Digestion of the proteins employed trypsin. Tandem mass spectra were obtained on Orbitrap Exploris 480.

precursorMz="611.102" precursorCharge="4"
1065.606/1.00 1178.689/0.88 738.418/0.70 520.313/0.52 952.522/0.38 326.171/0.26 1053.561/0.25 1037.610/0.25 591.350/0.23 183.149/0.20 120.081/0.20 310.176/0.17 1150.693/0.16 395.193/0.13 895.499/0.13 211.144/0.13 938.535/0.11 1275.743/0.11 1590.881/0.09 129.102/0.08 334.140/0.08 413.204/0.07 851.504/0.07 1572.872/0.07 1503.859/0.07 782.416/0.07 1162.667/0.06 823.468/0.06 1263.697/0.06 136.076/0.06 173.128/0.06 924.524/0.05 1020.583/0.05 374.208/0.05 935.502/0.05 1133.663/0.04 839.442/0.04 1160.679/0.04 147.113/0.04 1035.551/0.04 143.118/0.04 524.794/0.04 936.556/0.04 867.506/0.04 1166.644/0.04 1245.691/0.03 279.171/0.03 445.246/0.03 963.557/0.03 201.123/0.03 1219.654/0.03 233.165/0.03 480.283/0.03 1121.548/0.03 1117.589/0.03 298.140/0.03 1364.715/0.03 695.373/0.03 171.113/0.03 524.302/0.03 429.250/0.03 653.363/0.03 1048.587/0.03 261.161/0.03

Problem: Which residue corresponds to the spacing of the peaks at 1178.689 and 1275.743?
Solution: A residue mass of 97.053, that of proline (P), matches the observed gap of 97.054.

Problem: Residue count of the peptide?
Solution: Length: 22 residues.

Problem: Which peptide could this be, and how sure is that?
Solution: {"NKKPDQAIGIIPIDSIFAPIYK": "99%"}

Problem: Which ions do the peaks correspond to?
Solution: immonium F 120.08, y1-H2O+ 129.10, immonium Y 136.08, internal-IG-CO 143.12, y1+ 147.11, internal-IG 171.11, internal-SI-CO 173.13, internal-IP-CO 183.15, internal-SI 201.12, internal-IP 211.14, internal-IF-CO 233.17, internal-IF 261.16, y2+ 310.18, internal-PID 326.17, internal-PIY 374.21, internal-PIDS 413.20, internal-IFAP 429.25, internal-APIY 445.25, y4+ 520.31, b10-H2O++ 524.30, b10-NH3++ 524.79, y5+ 591.35, y6+ 738.42, b7+ 782.42, y7+ 851.50, a8+ 867.51, b8+ 895.50, a9+ 924.52, b9-NH3+ 935.50, y8+ 938.54, b9+ 952.52, y9-H2O+ 1035.55, a10+ 1037.61, b10-NH3+ 1048.59, y9+ 1053.56, b10+ 1065.61, a11+ 1150.69, b11-H2O+ 1160.68, y10+ 1166.64, b11+ 1178.69, y11-H2O+ 1245.69, y11+ 1263.70, b12+ 1275.74, b14+ 1503.86, b15-H2O+ 1572.87, b15+ 1590.88